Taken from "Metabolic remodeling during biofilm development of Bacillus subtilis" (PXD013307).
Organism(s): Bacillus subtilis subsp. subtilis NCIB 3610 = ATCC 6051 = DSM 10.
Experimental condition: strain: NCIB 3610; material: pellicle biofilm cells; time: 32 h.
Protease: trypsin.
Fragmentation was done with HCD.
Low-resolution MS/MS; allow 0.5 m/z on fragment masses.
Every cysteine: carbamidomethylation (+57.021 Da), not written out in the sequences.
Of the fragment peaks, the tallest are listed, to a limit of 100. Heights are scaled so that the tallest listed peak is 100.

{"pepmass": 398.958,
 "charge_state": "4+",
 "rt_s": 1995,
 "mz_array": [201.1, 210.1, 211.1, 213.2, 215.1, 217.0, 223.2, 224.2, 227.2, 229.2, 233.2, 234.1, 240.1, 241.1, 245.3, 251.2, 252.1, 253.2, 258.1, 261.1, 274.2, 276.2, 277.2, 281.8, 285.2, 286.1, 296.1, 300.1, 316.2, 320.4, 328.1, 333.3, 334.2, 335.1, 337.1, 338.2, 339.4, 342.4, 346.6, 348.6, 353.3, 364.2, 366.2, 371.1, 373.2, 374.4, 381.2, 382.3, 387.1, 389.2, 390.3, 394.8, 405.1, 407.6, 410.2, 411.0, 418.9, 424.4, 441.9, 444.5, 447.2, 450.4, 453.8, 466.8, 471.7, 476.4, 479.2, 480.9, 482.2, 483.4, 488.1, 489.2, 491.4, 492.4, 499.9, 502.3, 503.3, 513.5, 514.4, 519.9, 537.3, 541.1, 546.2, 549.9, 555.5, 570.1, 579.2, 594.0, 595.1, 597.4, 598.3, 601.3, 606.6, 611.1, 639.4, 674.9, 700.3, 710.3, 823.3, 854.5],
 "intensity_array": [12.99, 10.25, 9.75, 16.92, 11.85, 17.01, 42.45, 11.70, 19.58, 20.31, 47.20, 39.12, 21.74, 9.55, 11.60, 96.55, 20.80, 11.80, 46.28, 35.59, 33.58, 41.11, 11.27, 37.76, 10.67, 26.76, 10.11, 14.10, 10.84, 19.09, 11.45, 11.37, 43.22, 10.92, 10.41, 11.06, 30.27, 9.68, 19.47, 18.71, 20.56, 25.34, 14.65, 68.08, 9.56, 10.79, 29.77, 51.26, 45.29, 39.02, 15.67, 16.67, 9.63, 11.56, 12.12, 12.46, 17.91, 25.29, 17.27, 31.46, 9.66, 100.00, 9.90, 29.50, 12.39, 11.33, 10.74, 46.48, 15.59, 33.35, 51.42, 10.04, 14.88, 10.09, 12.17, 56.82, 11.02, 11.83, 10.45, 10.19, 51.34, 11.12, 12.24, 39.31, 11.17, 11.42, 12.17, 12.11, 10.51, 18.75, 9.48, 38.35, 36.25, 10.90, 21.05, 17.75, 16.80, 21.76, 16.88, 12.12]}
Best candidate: MLHLDENTHLIEK
Confidence: low, 50%
Could also be: MIHLDENTHLIEK (low, 50%)
Precursor neutral mass: 1591.803 Da
Assignments (top candidate): 245.3 -> b2, 276.2 -> y2, 371.1 -> y6 2+, 382.3 -> b3, 389.2 -> y3, 450.4 -> y11 3+, 488.1 -> y12 3+, 502.3 -> y4, 503.3 -> y4 isotope, 546.2 -> b9 2+, 549.9 -> y9 2+, 606.6 -> y10 2+, 639.4 -> y5, 674.9 -> y11 2+, 854.5 -> y7